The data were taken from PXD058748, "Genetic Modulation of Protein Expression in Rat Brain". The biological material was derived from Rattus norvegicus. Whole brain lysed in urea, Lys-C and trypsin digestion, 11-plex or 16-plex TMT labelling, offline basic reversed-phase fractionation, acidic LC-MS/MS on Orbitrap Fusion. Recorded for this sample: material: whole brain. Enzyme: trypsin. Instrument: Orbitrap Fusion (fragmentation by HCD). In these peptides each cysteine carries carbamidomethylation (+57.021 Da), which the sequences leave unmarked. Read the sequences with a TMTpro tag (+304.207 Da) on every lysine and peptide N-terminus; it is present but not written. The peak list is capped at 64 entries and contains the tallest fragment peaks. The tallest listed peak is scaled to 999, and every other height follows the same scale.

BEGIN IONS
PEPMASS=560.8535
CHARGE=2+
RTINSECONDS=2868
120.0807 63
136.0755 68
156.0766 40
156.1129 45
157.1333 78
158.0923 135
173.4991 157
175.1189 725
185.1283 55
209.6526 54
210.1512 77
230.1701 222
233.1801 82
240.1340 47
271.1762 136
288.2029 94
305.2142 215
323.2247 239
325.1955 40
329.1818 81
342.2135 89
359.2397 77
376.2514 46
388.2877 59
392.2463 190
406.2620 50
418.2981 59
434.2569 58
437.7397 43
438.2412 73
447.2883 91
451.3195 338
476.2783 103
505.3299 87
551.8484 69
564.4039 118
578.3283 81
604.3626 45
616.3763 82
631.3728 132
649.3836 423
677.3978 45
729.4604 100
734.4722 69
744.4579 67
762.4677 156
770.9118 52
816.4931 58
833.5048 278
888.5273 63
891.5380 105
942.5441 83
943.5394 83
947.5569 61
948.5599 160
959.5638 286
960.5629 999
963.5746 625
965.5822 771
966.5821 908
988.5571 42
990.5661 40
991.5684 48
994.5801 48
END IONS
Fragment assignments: 175.1189 is y1 +R | 288.2029 is y2 +L | 359.2397 is y3 +A | 616.3763 is y6 +GSI | 729.4604 is y7 +I | 392.2463 is b1 +S | 505.3299 is b2 +I | 649.3836 is b4 +GS | 762.4677 is b5 +I | 833.5048 is b6 +A | 158.0923 is y1-NH3 | 271.1762 is y2-NH3 | 342.2135 is y3-NH3 | 631.3728 is b4-H2O | 744.4579 is b5-H2O | 734.4722 is a5 | 551.8484 is parent-H2O++ | 329.1818 is internal GSIA | 305.2142 is cleaved tag
Leading candidate: SIGSIALR (80%) / SLGSLALR (15%)
These differ only by I and L, which have the same mass.